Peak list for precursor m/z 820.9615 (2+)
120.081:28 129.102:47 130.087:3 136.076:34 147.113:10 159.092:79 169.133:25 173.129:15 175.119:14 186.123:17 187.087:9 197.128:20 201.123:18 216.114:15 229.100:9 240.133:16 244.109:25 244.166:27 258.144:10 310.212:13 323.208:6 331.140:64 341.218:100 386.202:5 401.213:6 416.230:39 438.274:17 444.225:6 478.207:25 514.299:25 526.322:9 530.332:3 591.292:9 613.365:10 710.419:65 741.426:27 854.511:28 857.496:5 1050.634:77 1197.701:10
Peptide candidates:
1. ISGWFPVLGASGKPPK - firm, 99%
Chemical formula: C79H121N19O19; Intensity explained: 81%; Cleavages seen: 10 of 15; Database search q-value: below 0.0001
Identified fragments: imm F at 120.08; y(1)-H2O at 129.10; y(1)-NH3 at 130.09; y(1) at 147.11; imm W at 159.09; internal PV-CO at 169.13; a(2) at 173.13; internal GK at 186.12; internal PV at 197.13; b(2) at 201.12; internal GW-CO at 216.11; b(3)-H2O at 240.13; internal GW at 244.11; y(2) at 244.17; b(3) at 258.14; internal PVL at 310.21; y(3)-H2O at 323.21; internal SGW at 331.14; y(3) at 341.22; a(4) at 416.23; internal PVLGA at 438.27; b(4) at 444.23; internal SGWF at 478.21; b(5) at 591.29; y(6) at 613.37; y(8) at 741.43; y(9) at 854.51; y(11) at 1050.63; y(12) at 1197.70

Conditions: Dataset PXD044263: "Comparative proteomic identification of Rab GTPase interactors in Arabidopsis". Species: Arabidopsis thaliana. Recorded for this sample: strain: Col-0; material: roots; treatment: naphthyl acetic acid; dose: 5 µM; time: 3 days after treatment (17 days growth); medium: 0.3x Murashige and Skoog, 1% sucrose, liquid; extract: anti-GFP co-immunoprecipitation of crosslinked microsomes. Digestion enzyme: trypsin. Acquired on Q Exactive.